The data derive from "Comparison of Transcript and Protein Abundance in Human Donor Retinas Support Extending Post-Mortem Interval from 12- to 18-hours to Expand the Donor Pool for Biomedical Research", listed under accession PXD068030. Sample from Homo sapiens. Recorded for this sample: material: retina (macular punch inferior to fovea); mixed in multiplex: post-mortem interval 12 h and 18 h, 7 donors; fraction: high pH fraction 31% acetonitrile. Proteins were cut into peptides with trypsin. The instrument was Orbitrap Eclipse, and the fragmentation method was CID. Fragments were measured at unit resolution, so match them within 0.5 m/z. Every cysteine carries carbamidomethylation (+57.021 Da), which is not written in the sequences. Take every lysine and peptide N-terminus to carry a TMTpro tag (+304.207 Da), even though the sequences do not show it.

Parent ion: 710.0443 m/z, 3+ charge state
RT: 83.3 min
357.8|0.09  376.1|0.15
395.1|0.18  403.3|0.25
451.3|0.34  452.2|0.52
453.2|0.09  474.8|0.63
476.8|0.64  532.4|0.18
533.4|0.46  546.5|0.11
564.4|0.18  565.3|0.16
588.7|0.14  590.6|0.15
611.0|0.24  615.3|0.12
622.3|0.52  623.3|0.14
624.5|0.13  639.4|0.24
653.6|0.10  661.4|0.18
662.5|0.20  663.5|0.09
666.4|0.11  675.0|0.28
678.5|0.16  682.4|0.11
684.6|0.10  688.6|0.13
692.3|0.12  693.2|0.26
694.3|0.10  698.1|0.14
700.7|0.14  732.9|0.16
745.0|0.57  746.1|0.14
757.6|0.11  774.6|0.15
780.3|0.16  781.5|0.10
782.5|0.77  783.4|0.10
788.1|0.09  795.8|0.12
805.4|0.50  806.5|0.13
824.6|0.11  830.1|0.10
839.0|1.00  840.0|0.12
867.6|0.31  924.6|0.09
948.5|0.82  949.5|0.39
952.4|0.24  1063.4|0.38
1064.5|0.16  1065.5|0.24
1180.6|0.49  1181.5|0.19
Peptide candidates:
- LQCVFLDPASAGIGYGR (firm)
Modified residues: only the fixed ones | Error: +0.2 ppm | Intensity explained: 67% | Bond coverage: 11 of 16 | From protein: Rho GTPase-activating protein 35 (ARHGAP35, Q9NRY4) | Organism: Homo sapiens | Measured neutral mass: 2127.111 Da | Residues the ladder does not order: L1-V4, Y15-R17
Identified fragments:
* 395.1 = y3
* 452.2 = y4
* 453.2 = y4 13C
* 474.8 = y10++
* 532.4 = y11++
* 533.4 = b6++
* 588.7 = y12++
* 622.3 = y6
* 623.3 = y6 13C
* 639.4 = b8++
* 662.5 = y13++
* 675.0 = b9++
* 693.2 = y7
* 694.3 = y7 13C
* 745.0 = b11-H2O++
* 780.3 = y8
* 781.5 = y8 13C
* 782.5 = b12++
* 805.4 = b4
* 806.5 = b4 13C
* 839.0 = b13++
* 867.6 = b14++
* 948.5 = y10
* 949.5 = y10 13C
* 952.4 = b5
* 1063.4 = y11
* 1064.5 = y11 13C
* 1065.5 = b6
* 1180.6 = b7
* 1181.5 = b7 13C